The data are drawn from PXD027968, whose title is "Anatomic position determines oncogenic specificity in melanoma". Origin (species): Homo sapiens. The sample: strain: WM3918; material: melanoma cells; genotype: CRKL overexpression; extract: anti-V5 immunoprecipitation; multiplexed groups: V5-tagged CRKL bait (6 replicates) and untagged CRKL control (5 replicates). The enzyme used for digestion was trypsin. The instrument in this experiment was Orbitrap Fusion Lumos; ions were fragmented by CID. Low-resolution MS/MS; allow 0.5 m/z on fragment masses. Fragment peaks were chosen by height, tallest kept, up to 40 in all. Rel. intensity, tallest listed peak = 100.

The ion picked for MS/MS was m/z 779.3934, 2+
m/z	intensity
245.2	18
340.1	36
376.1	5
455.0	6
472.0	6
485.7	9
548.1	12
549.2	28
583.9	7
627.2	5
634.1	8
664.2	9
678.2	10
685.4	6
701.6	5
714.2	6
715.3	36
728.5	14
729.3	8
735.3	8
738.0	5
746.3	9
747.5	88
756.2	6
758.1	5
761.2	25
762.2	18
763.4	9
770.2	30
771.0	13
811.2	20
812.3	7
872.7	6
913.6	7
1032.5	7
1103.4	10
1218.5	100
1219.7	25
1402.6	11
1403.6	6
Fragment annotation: {"340.1": "y3", "455.0": "y4", "627.2": "y6", "634.1": "b4", "714.2": "y7", "747.5": "b5", "770.2": "precursor-H2O++", "811.2": "y8", "812.3": "y8 isotope", "913.6": "b7-H2O", "1032.5": "b8", "1103.4": "b9", "1218.5": "b10", "1219.7": "b10 isotope", "1402.6": "b12", "1403.6": "b12 isotope"}
Best match: [TMT6plex]-MVSSLPSTADPSH
Confidence in the match: 0.99
Modified residues: a TMT 6/10/11-plex tag on the N-terminus | Calculated monoisotopic mass: 1556.7707 Da | Cleavages seen: 8 of 12 | Protein: SPATS2-like protein (SPATS2L, Q9NUQ6) | Location: 407-419 | Observed mass: 1556.772 Da | Cleavage: one end was not made by the enzyme